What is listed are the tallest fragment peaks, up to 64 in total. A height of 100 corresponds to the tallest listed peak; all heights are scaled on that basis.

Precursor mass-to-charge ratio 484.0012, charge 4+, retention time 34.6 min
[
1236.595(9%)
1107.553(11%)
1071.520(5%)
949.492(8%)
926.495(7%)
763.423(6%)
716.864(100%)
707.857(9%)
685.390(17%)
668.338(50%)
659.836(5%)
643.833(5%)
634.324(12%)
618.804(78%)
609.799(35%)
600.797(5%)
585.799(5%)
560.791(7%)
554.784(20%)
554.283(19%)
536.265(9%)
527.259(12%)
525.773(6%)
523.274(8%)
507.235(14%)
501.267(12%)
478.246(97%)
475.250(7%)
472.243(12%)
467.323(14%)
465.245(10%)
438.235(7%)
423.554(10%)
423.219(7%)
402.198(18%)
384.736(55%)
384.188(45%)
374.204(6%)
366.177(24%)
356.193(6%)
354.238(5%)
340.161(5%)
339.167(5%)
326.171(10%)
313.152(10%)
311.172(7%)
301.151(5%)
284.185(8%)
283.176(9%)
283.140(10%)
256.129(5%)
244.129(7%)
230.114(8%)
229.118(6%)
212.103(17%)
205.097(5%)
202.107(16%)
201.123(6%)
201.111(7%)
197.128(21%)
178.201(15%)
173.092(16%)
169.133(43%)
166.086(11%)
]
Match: TAAGTVPVEGTGEKKHGFF
ID confidence: 99%
Other contenders: none close
Theoretical neutral mass: 1931.9741 Da; Share of listed intensity explained: 70%; Cleavages seen: 14 of 18; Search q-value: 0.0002; From protein: Dehydrin (LOC112290692, A0A7I4AP25); Protein positions: 130-148; Neutral mass: 1931.976 Da; Order not fixed by the main ion series: T1-A2, G12-E13, H16-G17
Assignments: 166.086 (y_1) | 169.133 (internal-VP-CO) | 173.092 (b_2) | 197.128 (internal-VP) | 201.123 (internal-TV) | 205.097 (internal-GF) | 212.103 (internal-AGT-H2O) | 229.118 (internal-VE) | 230.114 (internal-AGT) | 244.129 (b_3) | 283.140 (b_4-H2O) | 301.151 (b_4) | 313.152 (y_2) | 326.171 (internal-PVE) | 374.204 (a_5) | 384.188 (b_5-H2O) | 402.198 (b_5) | 423.219 (y_16^4) | 475.250 (y_8^2) | 478.246 (y_13^3) | 501.267 (b_6) | 507.235 (y_4) | 525.773 (y_9^2) | 554.283 (y_10^2) | 554.784 (y_10^2 iso1) | 609.799 (y_11-H2O^2) | 618.804 (y_11^2) | 668.338 (y_12^2) | 707.857 (y_13-H2O^2) | 716.864 (y_13^2) | 763.423 (y_6) | 949.492 (y_8) | 1107.553 (y_10) | 1236.595 (y_11)

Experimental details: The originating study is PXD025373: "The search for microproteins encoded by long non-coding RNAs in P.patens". Species of origin: Physcomitrium patens. Conditions of this sample: material: gametophore; extract: endogenous peptides. Measurement was carried out with no protease digestion. Mass spectrometer: Q Exactive HF. Fragmentation method: HCD.